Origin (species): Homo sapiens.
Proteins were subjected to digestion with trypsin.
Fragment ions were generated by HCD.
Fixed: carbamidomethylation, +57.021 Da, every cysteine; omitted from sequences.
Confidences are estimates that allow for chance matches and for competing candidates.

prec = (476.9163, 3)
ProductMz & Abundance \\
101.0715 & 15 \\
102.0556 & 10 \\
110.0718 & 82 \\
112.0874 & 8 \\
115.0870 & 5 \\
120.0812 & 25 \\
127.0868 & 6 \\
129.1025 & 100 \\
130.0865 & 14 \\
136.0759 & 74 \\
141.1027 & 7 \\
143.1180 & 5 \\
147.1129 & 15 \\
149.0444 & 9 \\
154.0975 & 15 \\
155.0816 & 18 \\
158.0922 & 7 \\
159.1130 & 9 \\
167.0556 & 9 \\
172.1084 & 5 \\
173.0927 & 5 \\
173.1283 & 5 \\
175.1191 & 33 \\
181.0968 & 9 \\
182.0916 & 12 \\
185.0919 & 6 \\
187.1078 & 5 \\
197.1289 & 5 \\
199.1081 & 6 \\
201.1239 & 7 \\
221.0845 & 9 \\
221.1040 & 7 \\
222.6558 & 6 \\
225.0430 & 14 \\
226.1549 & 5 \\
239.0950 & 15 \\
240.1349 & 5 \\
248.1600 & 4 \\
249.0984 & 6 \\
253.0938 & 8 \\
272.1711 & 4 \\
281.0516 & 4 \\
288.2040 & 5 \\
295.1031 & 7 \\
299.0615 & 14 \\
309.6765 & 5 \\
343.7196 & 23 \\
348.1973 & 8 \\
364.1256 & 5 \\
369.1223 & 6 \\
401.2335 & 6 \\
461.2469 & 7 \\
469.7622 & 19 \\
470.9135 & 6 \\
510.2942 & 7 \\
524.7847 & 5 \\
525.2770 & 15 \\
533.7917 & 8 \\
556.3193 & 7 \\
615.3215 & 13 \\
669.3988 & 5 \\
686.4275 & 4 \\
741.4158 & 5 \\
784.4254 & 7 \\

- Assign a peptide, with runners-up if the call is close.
  QAYQHDLERLR, probability 99%

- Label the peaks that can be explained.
  175.12 y1 +R; 288.20 y2 +L; 222.66 y3(2+) +R; 686.43 y5 +LE; 343.72 y5(2+); 401.23 y6(2+) +D; 469.76 y7(2+) +H; 533.79 y8(2+) +Q; 615.32 y9(2+) +Y; 158.09 y1-NH3; 556.32 y4-NH3; 669.40 y5-NH3; 784.43 y6-NH3; 461.25 y7-NH3(2+); 524.78 y8-H2O(2+); 525.28 y8-NH3(2+); 182.09 b2-H2O; 101.07 a1; 172.11 a2; 470.91 prec-H2O(3+); 253.09 HD internal; 102.06 imm. E; 110.07 imm. H; 112.09 imm. R-NH3; 136.08 imm. Y

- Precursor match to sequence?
  The calculated m/z comes out at 476.9163, for an error of +0.1 ppm.

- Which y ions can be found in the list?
  y1, y2, y3, y5, y6, y7, y8 and y9.

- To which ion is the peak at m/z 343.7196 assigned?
  The signal at m/z 343.7196 is annotated y5(2+): the last 5 residues (LERLR), charge 2+.

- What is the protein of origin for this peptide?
  Rho guanine nucleotide exchange factor 18 (ARHGEF18, Q6ZSZ5), residues 1114 to 1124.